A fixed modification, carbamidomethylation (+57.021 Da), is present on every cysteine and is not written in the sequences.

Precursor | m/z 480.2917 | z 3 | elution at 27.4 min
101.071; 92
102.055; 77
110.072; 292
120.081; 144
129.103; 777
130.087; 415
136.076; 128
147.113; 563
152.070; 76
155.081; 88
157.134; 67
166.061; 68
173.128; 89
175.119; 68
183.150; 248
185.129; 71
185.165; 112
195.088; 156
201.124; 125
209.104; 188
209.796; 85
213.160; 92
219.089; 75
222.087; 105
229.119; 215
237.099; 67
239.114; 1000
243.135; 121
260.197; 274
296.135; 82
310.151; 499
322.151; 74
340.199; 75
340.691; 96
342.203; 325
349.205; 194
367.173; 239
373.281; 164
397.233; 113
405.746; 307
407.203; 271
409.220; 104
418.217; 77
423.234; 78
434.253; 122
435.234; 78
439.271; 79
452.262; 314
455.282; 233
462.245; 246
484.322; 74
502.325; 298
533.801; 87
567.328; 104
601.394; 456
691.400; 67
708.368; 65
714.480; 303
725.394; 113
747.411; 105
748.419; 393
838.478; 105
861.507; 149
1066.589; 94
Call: [Gln->pyro-Glu]-QAKKQSALVELLK (confidence 0.99)
Explained intensity: 38%
Bond coverage: 8 of 12
Measured neutral mass: 1437.853 Da
Ion assignments:
101.071; 92 [imm(Q)]
102.055; 77 [imm(E)]
110.072; 292 [?]
120.081; 144 [?]
129.103; 777 [y1-H2O]
130.087; 415 [y1-NH3]
136.076; 128 [?]
147.113; 563 [y1]
152.070; 76 [?]
155.081; 88 [a2]
157.134; 67 [?]
166.061; 68 [?]
173.128; 89 [?]
175.119; 68 [?]
183.150; 248 [?]
185.129; 71 [?]
185.165; 112 [?]
195.088; 156 [?]
201.124; 125 [?]
209.104; 188 [?]
209.796; 85 [?]
213.160; 92 [?]
219.089; 75 [?]
222.087; 105 [?]
229.119; 215 [?]
237.099; 67 [?]
239.114; 1000 [?]
243.135; 121 [?]
260.197; 274 [y2]
296.135; 82 [?]
310.151; 499 [?]
322.151; 74 [?]
340.199; 75 [?]
340.691; 96 [?]
342.203; 325 [internal-LVE]
349.205; 194 [?]
367.173; 239 [?]
373.281; 164 [y3]
397.233; 113 [?]
405.746; 307 [?]
407.203; 271 [?]
409.220; 104 [?]
418.217; 77 [?]
423.234; 78 [?]
434.253; 122 [?]
435.234; 78 [?]
439.271; 79 [b4]
452.262; 314 [?]
455.282; 233 [?]
462.245; 246 [?]
484.322; 74 [y4-H2O]
502.325; 298 [y4]
533.801; 87 [b10++]
567.328; 104 [b5]
601.394; 456 [y5]
691.400; 67 [?]
708.368; 65 [b7-NH3]
714.480; 303 [y6]
725.394; 113 [b7]
747.411; 105 [?]
748.419; 393 [?]
838.478; 105 [b8]
861.507; 149 [?]
1066.589; 94 [b10]

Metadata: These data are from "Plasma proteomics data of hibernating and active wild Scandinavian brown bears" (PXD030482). The sample comes from Ursus arctos arctos. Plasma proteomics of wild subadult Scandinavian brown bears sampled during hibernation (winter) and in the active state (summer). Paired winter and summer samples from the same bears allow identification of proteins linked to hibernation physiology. Conditions of this sample: material: blood plasma (EDTA); extract: 50K MWCO filter permeate. The proteins underwent trypsin digestion. Instrument: Q Exactive HF, HCD.